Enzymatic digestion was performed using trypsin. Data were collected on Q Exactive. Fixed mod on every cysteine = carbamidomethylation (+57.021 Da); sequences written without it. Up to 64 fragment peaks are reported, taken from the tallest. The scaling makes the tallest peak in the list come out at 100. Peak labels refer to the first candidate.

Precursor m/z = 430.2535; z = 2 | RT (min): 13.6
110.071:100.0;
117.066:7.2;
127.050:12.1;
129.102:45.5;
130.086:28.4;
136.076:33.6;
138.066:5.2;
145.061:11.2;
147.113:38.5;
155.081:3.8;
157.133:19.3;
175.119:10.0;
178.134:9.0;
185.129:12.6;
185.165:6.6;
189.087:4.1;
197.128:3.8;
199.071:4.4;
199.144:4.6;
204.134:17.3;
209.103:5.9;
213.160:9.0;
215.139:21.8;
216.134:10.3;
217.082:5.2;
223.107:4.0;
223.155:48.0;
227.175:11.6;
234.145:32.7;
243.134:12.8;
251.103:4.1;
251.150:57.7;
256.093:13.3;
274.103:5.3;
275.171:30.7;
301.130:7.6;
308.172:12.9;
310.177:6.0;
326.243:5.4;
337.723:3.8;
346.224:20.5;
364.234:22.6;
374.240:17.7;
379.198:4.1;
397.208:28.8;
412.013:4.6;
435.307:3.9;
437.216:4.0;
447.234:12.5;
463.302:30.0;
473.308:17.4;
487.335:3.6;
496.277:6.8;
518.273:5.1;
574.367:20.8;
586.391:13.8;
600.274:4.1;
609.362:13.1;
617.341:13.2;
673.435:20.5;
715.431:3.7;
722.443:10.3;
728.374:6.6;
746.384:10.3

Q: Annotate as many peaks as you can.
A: 147.113 y(1) +K; 234.145 y(2) +S; 397.208 y(3) +Y; 496.277 y(4) +V; 609.362 y(5) +L; 722.443 y(6) +L; 251.150 b(2) +HL; 364.234 b(3) +L; 463.302 b(4) +V; 129.102 y(1)-H2O; 130.086 y(1)-NH3; 216.134 y(2)-H2O; 379.198 y(3)-H2O; 346.224 b(3)-H2O; 223.155 a(2); 435.307 a(4); 185.165 int. LV-CO; 213.160 int. LV; 223.107 int. YS-CO; 227.175 int. LL; 251.103 int. YS; 326.243 int. LLV; 110.071 imm. H; 136.076 imm. Y

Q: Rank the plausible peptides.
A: HLLVYSK (99%)

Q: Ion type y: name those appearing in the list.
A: y1, y2, y3, y4, y5 and y6.

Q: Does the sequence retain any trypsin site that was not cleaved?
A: It has none.

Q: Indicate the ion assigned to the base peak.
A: The signal at m/z 110.071 corresponds to imm. H, namely the immonium ion of histidine.